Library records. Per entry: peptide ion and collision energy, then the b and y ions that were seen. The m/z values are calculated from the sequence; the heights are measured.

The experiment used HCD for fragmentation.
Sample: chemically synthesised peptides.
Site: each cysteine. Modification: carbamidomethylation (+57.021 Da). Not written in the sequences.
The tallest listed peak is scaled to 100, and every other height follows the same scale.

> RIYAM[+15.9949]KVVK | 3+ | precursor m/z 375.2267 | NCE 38
'433.256' '100' "b3"
'270.192' '97' "b2"
'504.293' '94' "b4"
'147.113' '82' "y1"
'246.181' '52' "y2"
'345.250' '21' "y3"
'651.328' '19' "b5"
'473.345' '11' "y4"
'779.423' '5' "b6"
'439.749' '4' "b7++"

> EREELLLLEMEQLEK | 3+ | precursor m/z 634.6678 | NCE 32
'770.404' '100' "b6"
'883.488' '91' "b7"
'906.424' '61' "y7"
'777.381' '48' "y6"
'657.320' '42' "b5"
'1019.508' '33' "y8"
'646.341' '22' "y5"
'996.572' '15' "b8"
'1125.615' '11' "b9"
'389.239' '10' "y3"
'517.298' '10' "y4"
'544.236' '10' "b4"
'147.113' '9' "y1"
'1132.592' '8' "y9"
'276.155' '7' "y2"
'385.706' '5' "b6++"
'442.248' '5' "b7++"
'563.311' '3' "b9++"
'329.164' '2' "b5++"
'498.790' '2' "b8++"
'510.258' '2' "y8++"

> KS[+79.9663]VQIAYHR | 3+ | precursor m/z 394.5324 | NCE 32
'475.241' '100' "y3"
'546.278' '95' "y4"
'175.119' '52' "y1"
'312.178' '47' "y2"
'659.362' '21' "y5"
'523.228' '15' "b4"
'238.124' '12' "y3++"
'156.593' '8' "y2++"
'273.643' '7' "y4++"
'262.117' '4' "b4++"
'787.421' '4' "y6"
'296.101' '3' "b2"
'330.185' '2' "y5++"
'636.312' '2' "b5"
'394.214' '1' "y6++"

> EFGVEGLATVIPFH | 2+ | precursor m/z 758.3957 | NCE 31
'400.198' '100' "y3"
'156.077' '25' "y1"
'334.140' '16' "b3"
'513.282' '16' "y4"
'954.541' '15' "y9"
'1083.583' '15' "y10"
'784.435' '14' "y7"
'713.398' '10' "y6"
'277.118' '6' "b2"
'303.145' '6' "y2"
'433.208' '5' "b4"
'1239.673' '5' "y12"
'612.350' '4' "y5"
'897.519' '3' "y8"
'562.251' '2' "b5"
'619.272' '2' "b6"
'732.356' '2' "b7"
'803.393' '1' "b8"
'1182.652' '1' "y11"

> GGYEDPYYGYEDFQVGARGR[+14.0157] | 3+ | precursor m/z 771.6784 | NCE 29
'896.426' '100' "y15++"
'953.940' '22' "y16++"
'684.836' '19' "y12++"
'766.368' '15' "y13++"
'847.900' '9' "y14++"
'1018.461' '9' "y17++"
'278.114' '8' "b3"
'452.759' '4' "y8++"
'522.183' '4' "b5"
'904.511' '4' "y8"
'407.156' '3' "b4"
'656.326' '2' "y11++"
'510.273' '1' "y9++"
'574.794' '1' "y10++"
'782.299' '1' "b7"